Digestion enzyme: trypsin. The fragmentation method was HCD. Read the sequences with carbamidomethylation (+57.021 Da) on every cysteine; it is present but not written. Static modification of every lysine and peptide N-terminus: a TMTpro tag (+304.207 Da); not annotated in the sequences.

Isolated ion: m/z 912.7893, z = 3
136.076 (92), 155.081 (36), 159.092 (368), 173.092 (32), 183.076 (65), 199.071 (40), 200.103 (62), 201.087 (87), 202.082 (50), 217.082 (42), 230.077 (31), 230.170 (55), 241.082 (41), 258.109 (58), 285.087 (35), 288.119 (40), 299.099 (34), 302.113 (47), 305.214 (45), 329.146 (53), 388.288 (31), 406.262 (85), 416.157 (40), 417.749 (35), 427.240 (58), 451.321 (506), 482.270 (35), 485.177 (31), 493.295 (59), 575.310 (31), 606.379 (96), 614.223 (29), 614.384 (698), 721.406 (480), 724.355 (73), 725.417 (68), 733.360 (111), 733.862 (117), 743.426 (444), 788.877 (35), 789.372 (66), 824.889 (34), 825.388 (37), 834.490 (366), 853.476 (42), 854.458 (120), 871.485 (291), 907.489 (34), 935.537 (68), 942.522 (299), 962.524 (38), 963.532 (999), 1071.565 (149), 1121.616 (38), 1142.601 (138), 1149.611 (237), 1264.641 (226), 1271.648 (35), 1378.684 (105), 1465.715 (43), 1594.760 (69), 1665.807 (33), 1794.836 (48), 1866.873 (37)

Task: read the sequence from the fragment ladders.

The neutral mass is 2735.346 Da for the 3+ precursor at m/z 912.7893.

Series: y; read from: C-terminus; start: water plus a proton (19.018):
y1 451.321: +432.303 = K(+304.21)
y2 614.384: +163.063 = Y
y3 743.426: +129.042 = E
y4 871.485: +128.059 = Q
y5 942.522: +71.037 = A
y6 1071.565: +129.043 = E
y7 1142.601: +71.036 = A
y8 1271.648: +129.047 = E
Step from the final y ion to the whole peptide (MH+): 1464.71 = a gap, not read here

b series read N-terminus first; origin at a proton (1.007):
b1 406.262: +405.255 = T with the terminal +304.21
b2 493.295: +87.033 = S
b3 606.379: +113.084 = L/I
b4 721.406: +115.027 = D
b5 834.490: +113.084 = L/I
b6 963.532: +129.042 = E
b7 1149.611: +186.079 = W
b8 1264.641: +115.030 = D
b9 1378.684: +114.043 = N
b10 1465.715: +87.031 = S
b11 1594.760: +129.045 = E
b12 1665.807: +71.047 = A
b13 1794.836: +129.029 = E

The matched sequence, TSLDLEWDNSEAEAQEYK, has a theoretical mass of 2735.342 Da. Note that the steps do not separate L from I.

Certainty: almost certain, 99%
Labelled peaks: {"b6": 963.532, "y2": 614.384, "y1": 451.321, "b4": 721.406, "y3": 743.426, "imm W": 159.092, "b5": 834.490, "y5": 942.522, "y4": 871.485, "b7": 1149.611, "b8": 1264.641, "y6": 1071.565, "y7": 1142.601, "y4-NH3": 854.458, "b9": 1378.684, "b3": 606.379, "imm Y": 136.076, "EA internal": 201.087, "b1": 406.262, "b11": 1594.760, "y3-H2O": 725.417, "a6": 935.537, "EA-H2O internal": 183.076, "AQ internal": 200.103, "b2": 493.295, "y4-H2O(2+)": 427.240, "QE internal": 258.109, "EAQ internal": 329.146, "NS internal": 202.082, "b13": 1794.836, "WD internal": 302.113, "whole tag": 305.214, "b10": 1465.715, "y4-H2O": 853.476, "SE internal": 217.082, "SEA internal": 288.119, "SE-H2O internal": 199.071, "WDN internal": 416.157, "a7": 1121.616, "y8": 1271.648, "b12": 1665.807, "EA-CO internal": 173.092, "DN internal": 230.077}